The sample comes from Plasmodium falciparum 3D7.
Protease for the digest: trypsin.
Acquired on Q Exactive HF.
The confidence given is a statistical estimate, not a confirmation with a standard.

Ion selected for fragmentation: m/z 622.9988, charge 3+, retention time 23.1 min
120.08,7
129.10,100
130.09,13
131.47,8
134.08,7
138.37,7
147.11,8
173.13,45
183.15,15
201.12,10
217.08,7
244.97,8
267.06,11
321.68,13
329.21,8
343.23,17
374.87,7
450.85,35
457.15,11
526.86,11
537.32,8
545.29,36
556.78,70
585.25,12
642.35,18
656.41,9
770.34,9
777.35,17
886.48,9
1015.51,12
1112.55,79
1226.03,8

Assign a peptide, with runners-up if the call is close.
SLKSEPIPEDDKNAPVK
ID confidence: high, 99%

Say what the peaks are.
* 147.11 = y1
* 343.23 = y3
* 656.41 = y6
* 1015.51 = y9
* 1112.55 = y10
* 556.78 = y10++
* 201.12 = b2
* 329.21 = b3
* 545.29 = b5
* 642.35 = b6
* 321.68 = b6++
* 129.10 = y1-H2O
* 130.09 = y1-NH3
* 173.13 = a2
* 217.08 = int. SE

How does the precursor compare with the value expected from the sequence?
Referenced to the computed m/z of 622.9984, the error is +0.6 ppm.

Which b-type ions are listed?
b2, b3, b5 and b6.

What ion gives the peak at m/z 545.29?
m/z 545.29 corresponds to b5, i.e. the first 5 residues (SLKSE), charge 1+.